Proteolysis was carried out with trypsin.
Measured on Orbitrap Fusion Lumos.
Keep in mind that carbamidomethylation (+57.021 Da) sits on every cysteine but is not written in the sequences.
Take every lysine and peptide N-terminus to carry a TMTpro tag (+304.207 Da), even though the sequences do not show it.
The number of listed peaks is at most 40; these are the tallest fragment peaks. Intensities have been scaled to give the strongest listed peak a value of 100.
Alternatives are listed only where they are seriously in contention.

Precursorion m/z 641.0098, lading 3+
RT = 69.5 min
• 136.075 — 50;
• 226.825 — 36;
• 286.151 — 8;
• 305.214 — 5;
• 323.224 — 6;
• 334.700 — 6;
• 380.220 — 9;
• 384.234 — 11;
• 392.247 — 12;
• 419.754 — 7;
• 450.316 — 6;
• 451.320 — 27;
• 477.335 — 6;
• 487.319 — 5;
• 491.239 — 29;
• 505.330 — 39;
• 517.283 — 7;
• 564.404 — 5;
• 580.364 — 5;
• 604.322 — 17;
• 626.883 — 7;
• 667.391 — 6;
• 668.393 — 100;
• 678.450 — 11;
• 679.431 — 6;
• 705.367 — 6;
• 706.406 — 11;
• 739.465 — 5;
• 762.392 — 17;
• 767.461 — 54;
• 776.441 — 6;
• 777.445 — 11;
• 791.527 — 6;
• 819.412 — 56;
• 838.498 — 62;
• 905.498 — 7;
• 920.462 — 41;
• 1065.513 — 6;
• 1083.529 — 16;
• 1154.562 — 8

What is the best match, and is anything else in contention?
SIYVAYTGGTIGMQR (99%)

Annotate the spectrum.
{"immonium Y": 136.075, "y2-NH3": 286.151, "whole tag": 305.214, "b1": 392.247, "a2": 477.335, "b2-H2O": 487.319, "y4": 491.239, "b2": 505.330, "y5": 604.322, "b3": 668.393, "y6": 705.367, "a4": 739.465, "y7": 762.392, "b4": 767.461, "y8": 819.412, "b5": 838.498, "y9": 920.462, "y10-H2O": 1065.513, "y10": 1083.529, "y11": 1154.562}
Probable co-eluting peptide: GSLGSAQQVINLK (3+), giving y1 451.320, y2 564.404, y3 678.450, b5 706.406, b6 777.445, y4 791.527, b7 905.498